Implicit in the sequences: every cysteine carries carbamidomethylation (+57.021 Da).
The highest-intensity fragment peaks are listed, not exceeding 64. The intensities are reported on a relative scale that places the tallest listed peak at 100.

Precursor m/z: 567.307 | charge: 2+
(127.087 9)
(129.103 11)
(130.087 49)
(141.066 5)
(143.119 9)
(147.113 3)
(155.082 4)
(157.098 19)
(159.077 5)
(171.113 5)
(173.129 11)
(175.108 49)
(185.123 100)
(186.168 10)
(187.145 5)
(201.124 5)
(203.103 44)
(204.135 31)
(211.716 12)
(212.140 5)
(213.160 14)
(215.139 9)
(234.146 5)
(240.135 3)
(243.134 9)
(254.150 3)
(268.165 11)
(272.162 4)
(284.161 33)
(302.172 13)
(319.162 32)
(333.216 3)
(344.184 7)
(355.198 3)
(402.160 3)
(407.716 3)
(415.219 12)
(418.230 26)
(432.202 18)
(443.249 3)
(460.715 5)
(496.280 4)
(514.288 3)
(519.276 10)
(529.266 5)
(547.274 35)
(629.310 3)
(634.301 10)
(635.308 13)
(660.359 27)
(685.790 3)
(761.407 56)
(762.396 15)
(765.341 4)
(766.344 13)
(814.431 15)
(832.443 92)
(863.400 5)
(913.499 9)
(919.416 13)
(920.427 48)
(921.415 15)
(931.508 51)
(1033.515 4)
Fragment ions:
147.113	y1 +K
204.135	y2 +G
319.162	y3 +D
418.230	y4 +V
547.274	y5 +E
660.359	y6 +I
761.407	y7 +T
832.443	y8 +A
931.508	y9 +V
203.103	b2 +TT
302.172	b3 +V
129.103	y1-H2O
130.087	y1-NH3
529.266	y5-H2O
814.431	y8-H2O
407.716	y8-H2O++
913.499	y9-H2O
284.161	b3-H2O
355.198	b4-H2O
175.108	a2
143.119	int VA-CO
171.113	int VA
173.129	int TV-CO
187.145	int TI-CO
201.124	int TV
215.139	int TI
243.134	int IE
254.150	int TVA-H2O
272.162	int TVA
344.184	int TIE
415.219	int ATIE
443.249	int TIEV
Suggested sequence: TTVATIEVDGK 99%
Mods: none; Elemental formula: C48H84N12O19; Monoisotopic mass: 1132.5976 Da; Backbone bonds with an ion: 9 of 10; From protein: Large ribosomal subunit protein bL25 (rplY, Q57BY2); Residues: 61-71; Organism: Brucella abortus; Measured neutral mass: 1132.599 Da; Residues the ladder does not order: none
Apparently also in the isolation window: VLGPMDGEVSK, charge 2, m/z 566.29; its peaks: b2 213.160, y2 234.146, y3 333.216, y5 519.276, y6 634.301, y7 765.341, y9 919.416

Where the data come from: The material is from Brucella abortus. The sample: strain: 104-M; material: cells. Proteins were subjected to digestion with trypsin. MS used: Q Exactive.